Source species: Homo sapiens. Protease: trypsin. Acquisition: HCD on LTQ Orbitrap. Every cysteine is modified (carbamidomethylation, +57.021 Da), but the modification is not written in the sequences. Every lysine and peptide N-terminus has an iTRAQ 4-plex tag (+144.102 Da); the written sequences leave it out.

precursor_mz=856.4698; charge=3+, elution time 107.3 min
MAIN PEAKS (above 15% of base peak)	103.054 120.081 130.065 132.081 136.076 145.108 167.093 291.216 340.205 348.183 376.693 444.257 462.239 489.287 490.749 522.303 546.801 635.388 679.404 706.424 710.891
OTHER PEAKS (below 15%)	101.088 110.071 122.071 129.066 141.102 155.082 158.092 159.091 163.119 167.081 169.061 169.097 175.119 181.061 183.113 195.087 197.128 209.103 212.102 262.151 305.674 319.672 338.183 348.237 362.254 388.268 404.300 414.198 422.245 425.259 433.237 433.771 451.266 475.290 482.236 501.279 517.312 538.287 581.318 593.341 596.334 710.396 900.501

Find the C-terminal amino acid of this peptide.
Arginine, symbol R.

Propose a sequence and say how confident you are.
KFDLGQDVIDFTGHALALYR (confidence 0.99)

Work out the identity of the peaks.
546.801 (b7^2), 340.205 (b3^2), 120.081 (imm(F)), 679.404 (b3), 706.424 (y6), 167.093 (internal-GH-CO), 635.388 (y5), 145.108 (tag ion), 136.076 (imm(Y)), 522.303 (y4), 489.287 (b6^2), 451.266 (y3), 175.119 (y1), 710.396 (b10^2), 158.092 (y1-NH3), 425.259 (b5^2), 501.279 (y9^2), 110.071 (imm(H)), 538.287 (b7-NH3^2), 209.103 (internal-HA), 596.334 (b8^2), 414.198 (internal-DLGQ), 900.501 (y8), 338.183 (y2), 422.245 (y7^2), 195.087 (internal-GH)

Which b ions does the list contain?
b3, b5, b6, b7, b8 and b10.